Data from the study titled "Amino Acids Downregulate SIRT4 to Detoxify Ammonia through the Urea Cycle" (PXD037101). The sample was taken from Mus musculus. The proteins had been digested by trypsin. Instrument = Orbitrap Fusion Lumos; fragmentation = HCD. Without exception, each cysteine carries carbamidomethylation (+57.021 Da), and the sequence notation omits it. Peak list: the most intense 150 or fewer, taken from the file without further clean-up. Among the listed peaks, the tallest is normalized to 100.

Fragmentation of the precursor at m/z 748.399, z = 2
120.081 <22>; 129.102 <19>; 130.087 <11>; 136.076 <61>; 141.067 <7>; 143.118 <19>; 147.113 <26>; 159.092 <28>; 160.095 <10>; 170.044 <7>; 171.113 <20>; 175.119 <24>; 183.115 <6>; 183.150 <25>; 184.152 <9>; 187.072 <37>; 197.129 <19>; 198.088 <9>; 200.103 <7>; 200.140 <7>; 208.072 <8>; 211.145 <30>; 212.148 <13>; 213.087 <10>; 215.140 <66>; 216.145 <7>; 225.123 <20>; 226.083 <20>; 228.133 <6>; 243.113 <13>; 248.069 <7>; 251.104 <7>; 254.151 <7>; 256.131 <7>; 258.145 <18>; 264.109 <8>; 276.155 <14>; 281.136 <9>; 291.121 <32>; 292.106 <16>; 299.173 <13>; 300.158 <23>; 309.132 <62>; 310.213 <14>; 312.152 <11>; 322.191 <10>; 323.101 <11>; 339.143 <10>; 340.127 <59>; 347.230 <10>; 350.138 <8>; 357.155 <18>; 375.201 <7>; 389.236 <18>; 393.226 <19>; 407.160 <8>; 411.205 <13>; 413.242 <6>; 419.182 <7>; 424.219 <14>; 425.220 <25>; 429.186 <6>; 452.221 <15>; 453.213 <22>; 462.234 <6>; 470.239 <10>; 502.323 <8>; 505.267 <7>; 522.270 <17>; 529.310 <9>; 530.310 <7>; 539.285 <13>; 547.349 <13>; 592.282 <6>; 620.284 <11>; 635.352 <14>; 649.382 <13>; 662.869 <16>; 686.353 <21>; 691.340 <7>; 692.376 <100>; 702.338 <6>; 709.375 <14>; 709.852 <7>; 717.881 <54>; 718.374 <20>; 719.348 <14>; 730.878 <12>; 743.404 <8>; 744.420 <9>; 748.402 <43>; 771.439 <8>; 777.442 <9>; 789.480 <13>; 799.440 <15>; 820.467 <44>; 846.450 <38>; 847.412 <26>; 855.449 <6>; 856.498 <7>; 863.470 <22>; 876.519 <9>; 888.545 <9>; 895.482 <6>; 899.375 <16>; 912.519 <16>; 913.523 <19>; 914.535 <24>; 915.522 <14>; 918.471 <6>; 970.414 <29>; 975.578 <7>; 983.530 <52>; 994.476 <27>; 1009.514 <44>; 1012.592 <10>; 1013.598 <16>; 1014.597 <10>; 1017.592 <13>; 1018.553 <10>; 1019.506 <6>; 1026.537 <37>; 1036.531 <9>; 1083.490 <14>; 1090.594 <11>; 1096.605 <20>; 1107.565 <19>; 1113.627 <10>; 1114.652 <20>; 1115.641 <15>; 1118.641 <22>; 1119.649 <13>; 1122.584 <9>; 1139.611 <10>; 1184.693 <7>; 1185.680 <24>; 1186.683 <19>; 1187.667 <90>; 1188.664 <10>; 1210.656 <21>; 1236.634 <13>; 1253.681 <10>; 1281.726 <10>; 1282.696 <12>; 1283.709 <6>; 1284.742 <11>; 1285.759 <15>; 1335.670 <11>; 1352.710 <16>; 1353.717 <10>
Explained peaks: y1 +K = 147.113 | y2 +E = 276.155 | y3 +L = 389.236 | y4 +L = 502.323 | y5 +F = 649.382 | y6 +Q = 777.442 | y7 +V = 876.519 | y8 +V = 975.578 | y9 +D = 1090.594 | y10 +P = 1187.667 | y11++ +H = 662.869 | b3 +NGH = 309.132 | b6 +PDV = 620.284 | b7 +V = 719.348 | b8 +Q = 847.412 | b9 +F = 994.476 | b10 +L = 1107.565 | y1-H2O = 129.102 | y1-NH3 = 130.087 | y2-H2O = 258.145 | b3-H2O = 291.121 | b3-NH3 = 292.106 | a3 = 281.136 | a6 = 592.282 | parent++ = 748.402 | internal VQF = 375.201 | internal PDVVQ = 539.285 | internal PDVVQF = 686.353 | immonium F = 120.081 | y10 iso1 = 1188.664
Peptide call: NGHPDVVQFLLEK
Confidence: very strong
Modifications: none
Formula: C68H106N18O20
Calculated monoisotopic mass: 1494.7831 Da
Cleavages seen: 11 of 12
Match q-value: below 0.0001
Protein: NAD-capped RNA hydrolase NUDT12 (Nudt12, Q9DCN1)
Residues: 56-68
Protein's organism: Mus musculus
Residues the ladder does not order: N1-G2